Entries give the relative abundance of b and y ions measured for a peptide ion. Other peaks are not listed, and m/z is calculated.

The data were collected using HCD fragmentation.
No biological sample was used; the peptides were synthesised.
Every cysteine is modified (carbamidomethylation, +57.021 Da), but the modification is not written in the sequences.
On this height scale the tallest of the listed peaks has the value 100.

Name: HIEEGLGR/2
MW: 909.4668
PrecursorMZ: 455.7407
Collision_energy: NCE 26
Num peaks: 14
175.119 3 y1
232.140 1 y2
251.150 51 b2
345.224 1 y3
380.193 3 b3
387.211 1 y7^2
402.246 11 y4
509.235 3 b4
531.289 14 y5
566.257 1 b5
660.331 100 y6
679.341 2 b6
736.362 1 b7
773.415 41 y7

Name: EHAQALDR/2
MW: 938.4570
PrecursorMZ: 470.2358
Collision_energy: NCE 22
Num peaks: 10
175.119 15 y1
267.109 49 b2
290.146 5 y2
338.146 15 b3
403.230 5 y3
405.714 32 y7^2
474.267 35 y4
602.326 35 y5
673.363 100 y6
765.353 10 b7

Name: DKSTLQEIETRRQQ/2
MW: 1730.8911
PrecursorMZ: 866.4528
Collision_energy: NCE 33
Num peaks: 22
147.076 3 y1
244.129 7 b2
331.161 4 b3
431.236 6 y3
432.209 3 b4
465.759 3 y7^2
545.293 4 b5
587.337 1 y4
594.310 2 y9^2
650.852 4 y10^2
673.352 2 b6
688.385 9 y5
701.376 4 y11^2
729.389 9 b12^2
744.892 18 y12^2
793.418 11 b13^2
808.939 100 y13^2
817.427 2 y6
915.478 2 b8
930.512 4 y7
1044.521 2 b9
1059.554 2 y8

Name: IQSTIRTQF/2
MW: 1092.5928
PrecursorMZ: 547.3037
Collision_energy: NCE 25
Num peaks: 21
166.086 5 y1
242.150 61 b2
294.145 2 y2
329.182 7 b3
350.211 1 b6^2
383.216 1 y6^2
395.193 2 y3
400.735 1 b7^2
426.732 1 y7^2
430.230 1 b4
464.764 6 b8^2
490.762 11 y8^2
543.314 1 b5
551.294 8 y4
664.378 5 y5
699.415 2 b6
765.425 11 y6
800.462 1 b7
852.457 100 y7
928.521 2 b8
980.516 6 y8

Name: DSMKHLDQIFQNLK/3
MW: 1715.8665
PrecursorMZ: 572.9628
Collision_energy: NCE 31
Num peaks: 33
147.113 17 y1
203.066 12 b2
260.197 9 y2
300.134 4 b5^2
325.187 7 y5^2
334.107 2 b3
356.676 10 b6^2
374.240 15 y3
381.729 3 y6^2
414.189 43 b7^2
445.758 3 y7^2
462.202 2 b4
478.219 28 b8^2
502.298 20 y4
534.761 10 b9^2
599.261 9 b5
608.295 7 b10^2
628.343 15 y10^2
649.367 100 y5
672.324 6 b11^2
692.391 14 y11^2
712.345 13 b6
729.346 7 b12^2
757.911 16 y12^2
762.451 32 y6
785.888 3 b13^2
801.427 9 y13^2
827.372 13 b7
890.509 14 y7
955.430 17 b8
1005.536 11 y8
1068.514 5 b9
1118.620 4 y9

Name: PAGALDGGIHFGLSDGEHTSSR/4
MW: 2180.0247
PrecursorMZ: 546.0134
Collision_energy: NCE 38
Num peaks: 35
169.097 57 b2
175.119 35 y1
226.119 51 b3
262.151 11 y2
294.148 42 y5^2
297.156 29 b4
349.183 38 y3
387.180 43 y7^2
410.240 11 b5
445.230 9 b10^2
450.231 100 y4
477.220 24 y13^3
488.210 21 y9^2
525.267 11 b6
544.752 5 y10^2
552.929 15 y16^3
573.263 19 y11^2
587.290 53 y5
591.271 7 y17^3
628.966 13 y18^3
639.310 10 b8
646.797 19 y12^2
652.645 6 y19^3
715.326 49 y13^2
716.332 23 y6
752.394 10 b9
773.354 41 y7
828.890 18 y16^2
886.403 34 y17^2
942.945 9 y18^2
975.413 31 y9
1088.497 7 y10
1145.518 38 y11
1292.587 33 y12
1429.646 8 y13

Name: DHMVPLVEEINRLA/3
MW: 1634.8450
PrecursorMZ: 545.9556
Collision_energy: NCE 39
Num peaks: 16
203.139 5 y2
253.093 43 b2
290.631 4 b5^2
358.208 3 y6^2
359.240 8 y3
384.134 83 b3
473.283 41 y4
483.202 100 b4
580.255 18 b5
586.367 42 y5
693.339 33 b6
715.410 40 y6
792.407 8 b7
844.452 52 y7
921.450 4 b8
943.521 8 y8

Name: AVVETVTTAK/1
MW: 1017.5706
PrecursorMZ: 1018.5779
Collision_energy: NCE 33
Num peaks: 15
147.113 8 y1
171.113 25 b2
218.150 16 y2
270.181 37 b3
319.198 30 y3
399.224 35 b4
420.245 100 y4
500.271 65 b5
519.314 32 y5
599.340 25 b6
620.361 39 y6
700.388 15 b7
749.404 22 y7
801.435 5 b8
848.472 18 y8

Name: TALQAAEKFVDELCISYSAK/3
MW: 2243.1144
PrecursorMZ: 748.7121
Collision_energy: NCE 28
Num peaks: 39
147.113 9 y1
173.092 72 b2
218.150 6 y2
286.176 33 b3
305.182 16 y3
407.227 11 b8^2
414.235 20 b4
414.700 14 y7^2
468.245 23 y4
471.242 12 y8^2
480.761 5 b9^2
485.272 14 b5
530.295 5 b10^2
555.277 50 y5
587.809 9 b11^2
652.330 20 b12^2
668.361 48 y6
685.352 14 b7
708.872 6 b13^2
780.392 11 y13^2
813.446 9 b8
828.392 100 y7
844.914 13 y14^2
845.429 12 b15^2
880.432 37 y15^2
915.951 98 y16^2
941.476 26 y8
960.515 19 b9
979.980 59 y17^2
1036.522 30 y18^2
1059.583 9 b10
1070.519 12 y9
1072.041 5 y19^2
1174.610 7 b11
1185.546 36 y10
1284.614 8 y11
1303.653 12 b12
1416.737 5 b13
1431.682 8 y12

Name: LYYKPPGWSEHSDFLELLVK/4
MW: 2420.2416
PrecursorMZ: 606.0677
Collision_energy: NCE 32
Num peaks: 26
147.113 12 y1
246.181 11 y2
277.155 10 b2
359.265 5 y3
472.349 7 y4
586.302 4 y15^3
600.835 4 y10^2
601.392 2 y5
618.653 38 y16^3
661.351 11 y17^3
665.356 3 y11^2
665.366 3 b5
708.872 2 y12^2
714.476 3 y6
715.705 3 y18^3
770.060 10 y19^3
780.859 2 b13^2
830.422 4 y14^2
861.544 3 y7
878.949 20 y15^2
927.475 100 y16^2
975.457 4 b16^2
976.571 3 y8
991.523 4 y17^2
1063.603 6 y9
1200.662 3 y10

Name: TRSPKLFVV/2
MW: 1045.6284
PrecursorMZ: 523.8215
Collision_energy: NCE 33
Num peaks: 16
118.086 9 y1
217.155 52 y2
258.156 14 b2
285.672 9 b5^2
342.214 35 b6^2
345.188 16 b3
364.223 4 y3
415.748 100 b7^2
465.282 55 b8^2
473.298 1 y8^2
477.307 1 y4
570.336 96 b5
683.420 77 b6
789.487 2 y7
830.488 57 b7
929.557 5 b8

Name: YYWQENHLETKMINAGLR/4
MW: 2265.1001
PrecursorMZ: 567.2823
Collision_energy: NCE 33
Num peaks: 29
175.119 19 y1
327.134 21 b2
345.224 16 y3
387.718 3 y7^2
416.262 28 y4
451.766 10 y8^2
461.591 3 y12^3
499.605 7 y13^3
502.289 18 y9^2
530.305 100 y5
542.619 3 y14^3
566.811 12 y10^2
585.305 18 y15^3
623.353 14 y11^2
632.275 10 b9^2
641.302 4 b15^3
643.389 91 y6
647.332 27 y16^3
691.882 22 y12^2
701.686 4 y17^3
748.904 20 y13^2
774.429 88 y7
813.425 41 y14^2
877.454 40 y15^2
902.524 12 y8
970.494 3 y16^2
1003.572 21 y9
1132.614 23 y10
1245.698 8 y11

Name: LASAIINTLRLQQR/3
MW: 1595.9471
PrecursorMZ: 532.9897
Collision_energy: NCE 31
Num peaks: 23
175.119 2 y1
185.128 16 b2
272.160 4 b3
303.178 1 y2
343.198 2 b4
350.714 1 y5^2
407.256 1 y6^2
431.236 1 y3
456.282 1 b5
457.780 1 y7^2
514.802 7 y8^2
527.324 1 b10^2
544.320 1 y4
571.344 24 y9^2
627.886 21 y10^2
663.404 14 y11^2
683.409 1 b7
700.421 1 y5
706.920 100 y12^2
711.925 3 b13^2
742.439 31 y13^2
897.540 1 b9
1028.596 1 y8